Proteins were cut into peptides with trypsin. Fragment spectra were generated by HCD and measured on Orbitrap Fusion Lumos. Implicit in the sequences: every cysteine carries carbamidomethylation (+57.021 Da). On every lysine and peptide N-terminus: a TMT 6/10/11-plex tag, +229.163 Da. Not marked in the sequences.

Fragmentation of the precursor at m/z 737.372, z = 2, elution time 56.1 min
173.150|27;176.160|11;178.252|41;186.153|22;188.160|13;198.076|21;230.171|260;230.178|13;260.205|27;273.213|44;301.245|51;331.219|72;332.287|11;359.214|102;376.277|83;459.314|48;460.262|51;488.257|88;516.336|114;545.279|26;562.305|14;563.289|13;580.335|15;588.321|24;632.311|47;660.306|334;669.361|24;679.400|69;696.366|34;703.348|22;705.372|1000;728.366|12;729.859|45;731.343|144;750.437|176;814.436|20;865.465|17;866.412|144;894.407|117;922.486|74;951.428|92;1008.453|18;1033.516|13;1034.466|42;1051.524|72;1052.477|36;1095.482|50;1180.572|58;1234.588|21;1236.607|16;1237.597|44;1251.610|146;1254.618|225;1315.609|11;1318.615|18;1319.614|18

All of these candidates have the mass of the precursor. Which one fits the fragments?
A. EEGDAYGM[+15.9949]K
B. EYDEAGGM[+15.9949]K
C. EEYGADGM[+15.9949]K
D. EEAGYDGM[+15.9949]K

A, EEGDAYGM[+15.9949]K.

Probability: 99%
Peak annotations: {"intact tag": 230.171, "a1": 331.219, "b1": 359.214, "y1": 376.277, "y2-CH4SO": 459.314, "a2": 460.262, "b2": 488.257, "y3-CH4SO": 516.336, "b3": 545.279, "y3": 580.335, "a4": 632.311, "b4": 660.306, "y4-CH4SO": 679.400, "a5": 703.348, "prec-CH4SO++": 705.372, "prec-H2O++": 728.366, "b5": 731.343, "y5-CH4SO": 750.437, "y5": 814.436, "y6-CH4SO": 865.465, "a6": 866.412, "b6": 894.407, "y7-CH4SO": 922.486, "b7": 951.428, "b8-CH4SO": 1034.466, "y8-CH4SO": 1051.524}